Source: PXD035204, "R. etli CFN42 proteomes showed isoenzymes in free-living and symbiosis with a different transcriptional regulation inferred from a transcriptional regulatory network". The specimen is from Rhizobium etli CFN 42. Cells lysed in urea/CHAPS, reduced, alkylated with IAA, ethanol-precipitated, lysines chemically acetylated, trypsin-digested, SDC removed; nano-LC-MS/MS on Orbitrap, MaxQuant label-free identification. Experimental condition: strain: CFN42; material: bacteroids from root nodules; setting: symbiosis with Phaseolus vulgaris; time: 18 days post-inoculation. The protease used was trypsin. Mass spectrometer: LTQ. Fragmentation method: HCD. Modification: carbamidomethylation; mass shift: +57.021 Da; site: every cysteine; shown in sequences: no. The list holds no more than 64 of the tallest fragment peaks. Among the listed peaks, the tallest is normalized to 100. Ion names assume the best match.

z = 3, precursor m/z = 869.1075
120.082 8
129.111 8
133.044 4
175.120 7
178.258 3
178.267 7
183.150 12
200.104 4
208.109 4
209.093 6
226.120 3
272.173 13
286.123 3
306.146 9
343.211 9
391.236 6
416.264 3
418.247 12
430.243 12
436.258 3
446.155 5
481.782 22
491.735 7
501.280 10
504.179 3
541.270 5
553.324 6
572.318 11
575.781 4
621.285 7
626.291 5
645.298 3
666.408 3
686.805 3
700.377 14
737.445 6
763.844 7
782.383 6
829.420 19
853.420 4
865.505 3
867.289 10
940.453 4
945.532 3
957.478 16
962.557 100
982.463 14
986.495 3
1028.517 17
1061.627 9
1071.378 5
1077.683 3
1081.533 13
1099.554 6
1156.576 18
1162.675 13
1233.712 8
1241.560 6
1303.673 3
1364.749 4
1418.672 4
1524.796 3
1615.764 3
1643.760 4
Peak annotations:
175.120,y1
416.264,y4
553.324,y5
666.408,y6
737.445,y7
865.505,y8
962.557,y9
481.782,y9++
1061.627,y10
1162.675,y11
1233.712,y12
1364.749,y13
1524.796,y14
626.291,b5
782.383,b7
853.420,b8
982.463,b9
491.735,b9++
1081.533,b10
541.270,b10++
1241.560,b11
621.285,b11++
686.805,b12++
1643.760,b15
945.532,y9-NH3
763.844,b14-H2O++
1615.764,a15
200.104,internal QA
133.044,imm C(cam)
Likeliest peptide: QREPDGVAEVCMATVPQALHAAVR [0.98]
Monoisotopic mass: 2604.2901 Da; Matched intensity: 51%; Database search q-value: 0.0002; Taxon: Rhizobium etli; Observed mass: 2604.301 Da; Residues whose order the peaks leave open: Q1-D5, G6-V7, A21-V23
Looks chimeric with: QPPLPSGM(+15.99)DTM(+15.99)DFGAAQEQAASAPR, charge 3, m/z 869.06; its peaks: b2 226.120, y2 272.173, y3 343.211, y4 430.243, b4 436.258, y5 501.280, y6 572.318, y7 700.377, y8 829.420, y9 957.478, y10 1028.517, y11 1099.554, y12 1156.576, y14 1418.672